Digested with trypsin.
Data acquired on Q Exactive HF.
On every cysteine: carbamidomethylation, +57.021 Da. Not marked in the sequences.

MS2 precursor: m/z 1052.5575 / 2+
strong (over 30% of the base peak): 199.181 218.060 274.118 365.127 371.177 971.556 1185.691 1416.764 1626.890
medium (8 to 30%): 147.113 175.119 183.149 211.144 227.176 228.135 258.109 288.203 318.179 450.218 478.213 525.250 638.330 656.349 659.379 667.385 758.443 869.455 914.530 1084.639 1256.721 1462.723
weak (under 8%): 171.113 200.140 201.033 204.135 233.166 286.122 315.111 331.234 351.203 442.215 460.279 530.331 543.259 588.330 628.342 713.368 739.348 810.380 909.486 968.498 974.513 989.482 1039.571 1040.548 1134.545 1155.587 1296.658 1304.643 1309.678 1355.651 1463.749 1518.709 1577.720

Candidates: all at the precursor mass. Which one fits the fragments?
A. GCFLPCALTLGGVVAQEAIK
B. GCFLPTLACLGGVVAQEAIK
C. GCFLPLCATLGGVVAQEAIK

Answer: C
The counts of b and y ions that match are 14 for A, 13 for B and 16 for C.

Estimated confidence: 90%
Peak labels:
147.113: y1
171.113: int(LG)
183.149: int(LP-CO)
211.144: int(LP)
218.060: b2
228.135: int(LGG)
258.109: int(QE)
331.234: y3
365.127: b3
371.177: int(PLC)
442.215: int(PLCA)
450.218: a4
460.279: y4
478.213: b4
543.259: int(PLCAT)
588.330: y5
656.349: int(PLCATL)
659.379: y6
758.443: y7
914.530: y9
971.556: y10
1084.639: y11
1185.691: y12
1256.721: y13
1416.764: y14
1626.890: y16